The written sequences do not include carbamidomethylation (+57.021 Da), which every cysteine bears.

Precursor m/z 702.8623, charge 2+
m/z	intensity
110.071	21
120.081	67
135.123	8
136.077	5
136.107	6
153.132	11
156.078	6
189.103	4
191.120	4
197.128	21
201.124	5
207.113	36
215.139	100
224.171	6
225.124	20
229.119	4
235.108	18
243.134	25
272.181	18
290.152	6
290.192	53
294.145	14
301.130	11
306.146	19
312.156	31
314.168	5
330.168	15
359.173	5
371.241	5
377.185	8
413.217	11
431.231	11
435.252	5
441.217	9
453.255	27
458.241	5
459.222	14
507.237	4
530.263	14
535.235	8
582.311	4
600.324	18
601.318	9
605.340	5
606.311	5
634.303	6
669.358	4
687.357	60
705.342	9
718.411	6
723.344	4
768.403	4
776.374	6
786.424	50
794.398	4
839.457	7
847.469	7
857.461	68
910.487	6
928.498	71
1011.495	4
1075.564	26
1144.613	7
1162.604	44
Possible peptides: {"ELSFAAVSFYHK(+6.02)": 0.90}
Modifications: a heavy SILAC label on K12 | Elemental formula: C61[13C]6H95N15O18 | Intensity explained: 81% | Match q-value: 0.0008 | From protein: Fatty acid synthase (Fasn, P19096) | Protein positions: 2408-2419
Peaks accounted for: 153.132 = y1+, 290.192 = y2+, 453.255 = y3+, 600.324 = y4+, 687.357 = y5+, 786.424 = y6+, 857.461 = y7+, 928.498 = y8+, 1075.564 = y9+, 1162.604 = y10+, 243.134 = b2+, 330.168 = b3+, 135.123 = y1-H2O+, 136.107 = y1-NH3+, 272.181 = y2-H2O+, 582.311 = y4-H2O+, 839.457 = y7-H2O+, 910.487 = y8-H2O+, 225.124 = b2-H2O+, 312.156 = b3-H2O+, 459.222 = b4-H2O+, 530.263 = b5-H2O+, 215.139 = a2+, 201.124 = int(LS), 207.113 = int(SF-CO), 235.108 = int(SF), 290.152 = int(FAA), 301.130 = int(YH), 306.146 = int(SFA), 377.185 = int(SFAA), 110.071 = Imm-H, 120.081 = Imm-F, 136.077 = Imm-Y

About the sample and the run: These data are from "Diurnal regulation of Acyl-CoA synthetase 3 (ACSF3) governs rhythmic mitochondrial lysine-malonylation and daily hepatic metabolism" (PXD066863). Taxonomy: Mus musculus. The study asks how the mitochondrial enzyme ACSF3 drives daily rhythms of protein lysine malonylation and hepatic metabolism. Livers from control shRNA and Acsf3 knockdown mice were collected around the clock, spiked with a common heavy SILAC liver reference, and malonylated peptides were enriched and quantified. The sample: material: liver; genotype: Acsf3 knockdown (sh-Acsf3); time: 21 hour; extract: anti-malonyl-lysine antibody enrichment; spike-in: heavy SILAC liver reference mix. The digest was prepared with trypsin. Data were collected with HCD fragmentation on Orbitrap Exploris 480.